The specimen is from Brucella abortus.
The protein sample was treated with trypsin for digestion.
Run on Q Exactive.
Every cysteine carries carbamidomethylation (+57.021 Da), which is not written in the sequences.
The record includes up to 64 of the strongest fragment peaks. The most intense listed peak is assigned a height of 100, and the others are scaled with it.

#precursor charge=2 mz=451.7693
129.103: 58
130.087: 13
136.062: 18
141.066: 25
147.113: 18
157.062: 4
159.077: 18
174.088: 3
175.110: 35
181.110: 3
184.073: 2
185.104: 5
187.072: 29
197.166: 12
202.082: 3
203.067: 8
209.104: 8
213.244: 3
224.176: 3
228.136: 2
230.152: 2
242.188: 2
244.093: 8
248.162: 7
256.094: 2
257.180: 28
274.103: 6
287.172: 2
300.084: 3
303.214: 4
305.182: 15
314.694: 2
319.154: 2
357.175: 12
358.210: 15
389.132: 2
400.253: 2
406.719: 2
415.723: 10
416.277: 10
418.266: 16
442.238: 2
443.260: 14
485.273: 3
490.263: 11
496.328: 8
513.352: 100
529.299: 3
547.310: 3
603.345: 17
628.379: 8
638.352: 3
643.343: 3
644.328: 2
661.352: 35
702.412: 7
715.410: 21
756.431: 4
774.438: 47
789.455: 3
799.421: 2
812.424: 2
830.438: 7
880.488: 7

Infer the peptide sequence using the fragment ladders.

The 2+ precursor at m/z 451.7693 corresponds to a neutral mass of 901.524 Da.

y ladder, starting at 19.018 for water plus a proton, read from the C-terminus:
y1 147.113: +128.095 = K
y2 248.162: +101.049 = T
y3 305.182: +57.020 = G
y4 418.266: +113.084 = L/I
y5 547.310: +129.044 = E
y6 661.352: +114.042 = N
y7 774.438: +113.086 = L/I
Remainder from the last y ion to MH+: 128.09 = K

We read the b series from the N-terminus, starting from a proton (1.007):
b2 242.188: +241.181 = possibly K + L/I
b4 485.273: +243.085 = possibly D + Q, or E + N, or G + W
b ion 756.431: +271.158 = a stretch that the mass alone does not identify
From the last b ion up to MH+ less water: 128.09 = K

It matches KLNELGTK, which is 901.523 Da by calculation. The mass differences alone cannot distinguish L from I.

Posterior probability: 99%
Assigned peaks: 129.103 is y1-H2O; 774.438 is y7; 661.352 is y6; 147.113 is y1; 418.266 is y4; 305.182 is y3; 443.260 is precursor-NH3++; 130.087 is y1-NH3; 357.175 is int(LNE); 248.162 is y2; 756.431 is b7; 547.310 is y5; 643.343 is y6-H2O; 529.299 is y5-H2O; 485.273 is b4; 638.352 is b6-NH3; 224.176 is b2-H2O; 242.188 is b2; 287.172 is y3-H2O; 230.152 is y2-H2O; 644.328 is y6-NH3; 400.253 is y4-H2O
Looks chimeric with: ADSDPLKR (2+), giving 187.072 is b2; 274.103 is b3; 303.214 is y2; 389.132 is b4; 513.352 is y4; 628.379 is y5; 715.410 is y6; 830.438 is y7